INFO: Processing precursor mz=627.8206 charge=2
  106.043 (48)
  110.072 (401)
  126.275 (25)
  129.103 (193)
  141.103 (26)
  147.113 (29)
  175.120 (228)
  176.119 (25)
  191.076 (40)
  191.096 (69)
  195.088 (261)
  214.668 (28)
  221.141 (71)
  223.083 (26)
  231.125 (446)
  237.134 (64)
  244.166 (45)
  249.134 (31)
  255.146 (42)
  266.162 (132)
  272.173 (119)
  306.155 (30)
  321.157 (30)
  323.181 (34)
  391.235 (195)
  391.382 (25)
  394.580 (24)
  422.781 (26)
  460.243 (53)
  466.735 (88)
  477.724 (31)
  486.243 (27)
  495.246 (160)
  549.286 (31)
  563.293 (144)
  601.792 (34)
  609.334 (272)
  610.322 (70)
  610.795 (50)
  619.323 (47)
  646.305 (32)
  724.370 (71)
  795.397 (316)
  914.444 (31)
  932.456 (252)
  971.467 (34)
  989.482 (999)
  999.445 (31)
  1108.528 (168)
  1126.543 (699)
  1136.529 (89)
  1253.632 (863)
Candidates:
* KHGHADLSAYR (confidence 99%)
PTMs: none
Precursor mass error: +0.1 ppm
Matched intensity: 60%
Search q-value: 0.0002
Protein: Alanine--tRNA ligase (alaS2, A0ABY3ZA84)
Position in protein: 444-454
Protein's organism: Streptomyces rimosus
Observed mass: 1253.627 Da
Annotation:
- y1 +R, 175.120
- y5, 609.334
- y6 +D, 724.370
- y7 +A, 795.397
- y8 +H, 932.456
- y8++, 466.735
- y9 +G, 989.482
- y9++, 495.246
- y10 +H, 1126.543
- b2 +KH, 266.162
- b3 +G, 323.181
- b4 +H, 460.243
- b6 +AD, 646.305
- y2-NH3, 321.157
- y8-H2O, 914.444
- y9-H2O, 971.467
- y9-H2O++, 486.243
- y10-H2O, 1108.528
- b2-NH3, 249.134
- b3-NH3, 306.155
- int. HG, 195.088
- Imm-H, 110.072

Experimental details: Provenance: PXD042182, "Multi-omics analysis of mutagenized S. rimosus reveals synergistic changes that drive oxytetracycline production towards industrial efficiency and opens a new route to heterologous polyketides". The sample comes from Streptomyces rimosus subsp. rimosus. Sample conditions: material: cells. The sample was digested using trypsin. The instrument used was Q Exactive HF. Fragment peaks have been charge-reduced to 1+ wherever their charge could be determined.